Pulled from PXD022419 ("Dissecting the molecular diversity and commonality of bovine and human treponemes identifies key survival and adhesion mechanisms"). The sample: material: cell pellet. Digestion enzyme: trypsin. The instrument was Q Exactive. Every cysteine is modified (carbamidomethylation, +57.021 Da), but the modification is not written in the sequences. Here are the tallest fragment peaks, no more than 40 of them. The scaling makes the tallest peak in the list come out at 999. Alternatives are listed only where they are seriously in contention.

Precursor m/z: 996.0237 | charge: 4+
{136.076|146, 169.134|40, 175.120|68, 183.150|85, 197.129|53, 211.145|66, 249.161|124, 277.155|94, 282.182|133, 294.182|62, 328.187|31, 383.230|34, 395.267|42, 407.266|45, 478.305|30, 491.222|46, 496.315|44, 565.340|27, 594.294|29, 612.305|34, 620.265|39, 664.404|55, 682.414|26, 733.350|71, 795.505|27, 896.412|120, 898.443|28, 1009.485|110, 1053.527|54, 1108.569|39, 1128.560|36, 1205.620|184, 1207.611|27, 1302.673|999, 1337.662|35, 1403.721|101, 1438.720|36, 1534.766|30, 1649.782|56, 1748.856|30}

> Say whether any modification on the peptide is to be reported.
None.

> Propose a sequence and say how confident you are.
LYYTALDNVGNLTPIALTSVIVDMTPPVIYLENSDR [confident]

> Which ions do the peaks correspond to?
1302.673 [y11], 1205.620 [y10], 136.076 [imm. Y], 282.182 [internal PIA], 249.161 [a2], 896.412 [y7], 1403.721 [y12], 277.155 [b2], 183.150 [internal PI-CO], 733.350 [y6], 175.120 [y1], 211.145 [internal PI], 294.182 [internal PPV], 1649.782 [y14], 1053.527 [b9], 197.129 [internal PV], 491.222 [y4], 407.266 [internal PPVI], 496.315 [internal PIALT], 395.267 [internal PIAL], 169.134 [internal PV-CO], 1108.569 [y9], 620.265 [y5], 1438.720 [b13], 612.305 [b5], 383.230 [internal TPIA], 328.187 [internal IVD], 1748.856 [y15], 1534.766 [y13], 594.294 [b5-H2O]

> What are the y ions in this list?
y1, y4, y5, y6, y7, y9, y10, y11, y12, y13, y14 and y15.